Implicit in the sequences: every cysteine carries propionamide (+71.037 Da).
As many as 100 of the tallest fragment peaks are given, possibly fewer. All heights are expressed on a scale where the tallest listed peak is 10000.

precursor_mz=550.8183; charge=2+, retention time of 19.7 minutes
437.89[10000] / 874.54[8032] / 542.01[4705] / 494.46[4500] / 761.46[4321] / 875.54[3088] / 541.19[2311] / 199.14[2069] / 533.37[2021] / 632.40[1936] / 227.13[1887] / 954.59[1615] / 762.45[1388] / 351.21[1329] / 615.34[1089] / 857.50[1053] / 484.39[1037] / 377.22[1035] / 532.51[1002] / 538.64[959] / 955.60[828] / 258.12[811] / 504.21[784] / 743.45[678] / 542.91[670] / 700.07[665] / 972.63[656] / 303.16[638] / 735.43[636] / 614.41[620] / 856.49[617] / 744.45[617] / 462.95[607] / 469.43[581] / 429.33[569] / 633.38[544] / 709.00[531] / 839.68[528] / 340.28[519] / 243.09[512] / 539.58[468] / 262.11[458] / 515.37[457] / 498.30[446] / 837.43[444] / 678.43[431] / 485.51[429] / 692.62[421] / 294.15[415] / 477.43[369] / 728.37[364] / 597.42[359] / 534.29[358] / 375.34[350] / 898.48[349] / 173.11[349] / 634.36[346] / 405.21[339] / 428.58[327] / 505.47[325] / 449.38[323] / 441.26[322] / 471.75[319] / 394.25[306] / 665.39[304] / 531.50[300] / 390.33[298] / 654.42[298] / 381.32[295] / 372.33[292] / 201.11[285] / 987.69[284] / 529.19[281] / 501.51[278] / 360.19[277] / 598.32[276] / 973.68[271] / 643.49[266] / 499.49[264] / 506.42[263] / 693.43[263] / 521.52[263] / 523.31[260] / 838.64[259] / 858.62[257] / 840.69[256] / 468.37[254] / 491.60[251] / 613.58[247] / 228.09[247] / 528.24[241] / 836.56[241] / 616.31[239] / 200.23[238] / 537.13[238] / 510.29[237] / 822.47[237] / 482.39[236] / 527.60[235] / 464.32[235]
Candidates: {"LLLEQNKDK": 0.99}
Modified residues: none
Molecular formula: C48H85N13O16
Error: -1.5 ppm
Share of listed intensity explained: 60%
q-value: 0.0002
Precursor neutral mass: 1099.622 Da
Order not fixed by the main ion series: none
Marked peaks: 199.14 a2 | 227.13 b2 | 262.11 y2 | 340.28 b3 | 390.33 y3 | 437.89 y7^2 | 469.43 b4 | 494.46 y8^2 | 542.01 precursor-H2O^2 | 597.42 b5 | 614.41 y5-H2O | 615.34 y5-NH3 | 616.31 y5-NH3 M+1 | 632.40 y5 | 633.38 y5 M+1 | 743.45 y6-H2O | 761.46 y6 | 762.45 y6 M+1 | 856.49 y7-H2O | 857.50 y7-NH3 | 858.62 y7-NH3 M+1 | 874.54 y7 | 875.54 y7 M+1 | 954.59 b8 | 955.60 b8 M+1 | 987.69 y8

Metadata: Proteins were subjected to digestion with trypsin. The instrument was LTQ Orbitrap Velos, and the fragmentation method was CID. The fragment scans are low resolution (about ±0.5 m/z).